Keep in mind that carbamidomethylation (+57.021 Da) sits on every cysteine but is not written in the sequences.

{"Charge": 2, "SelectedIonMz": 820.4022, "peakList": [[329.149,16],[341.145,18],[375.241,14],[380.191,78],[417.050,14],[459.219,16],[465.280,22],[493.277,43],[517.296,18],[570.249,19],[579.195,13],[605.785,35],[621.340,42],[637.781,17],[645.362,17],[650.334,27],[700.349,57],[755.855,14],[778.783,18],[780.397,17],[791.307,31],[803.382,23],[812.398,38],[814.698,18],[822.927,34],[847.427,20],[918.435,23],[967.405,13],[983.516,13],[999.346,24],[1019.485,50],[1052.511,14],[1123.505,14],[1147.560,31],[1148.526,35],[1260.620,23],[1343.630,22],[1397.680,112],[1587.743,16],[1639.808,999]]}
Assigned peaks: y3 at 375.241, y9 at 1019.485, y11 at 1260.620, y12 at 1397.680, b3 at 380.191, b4 at 493.277, b5 at 621.340, a4 at 465.280, p at 1639.808
Match: LEHLQSAENQDSLR
Est. probability: 90%
Elemental formula: C67H110N22O26; Monoisotopic mass: 1638.7962 Da; Precursor mass error: -3.8 ppm; Intensity explained: 67%; Protein: Stonin-1 (STON1, Q9Y6Q2); Measured neutral mass: 1638.790 Da; Order taken from the database: L1-E2, S6-D11, S12-R14

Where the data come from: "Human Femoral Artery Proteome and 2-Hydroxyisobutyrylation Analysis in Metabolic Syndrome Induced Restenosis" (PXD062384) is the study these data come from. The sample comes from Homo sapiens. Enzymatic digestion was performed using trypsin. The experiment used timsTOF Pro as its mass spectrometer. Peaks come from MaxQuant's processed lists, in which most multiply charged fragments are given as 1+.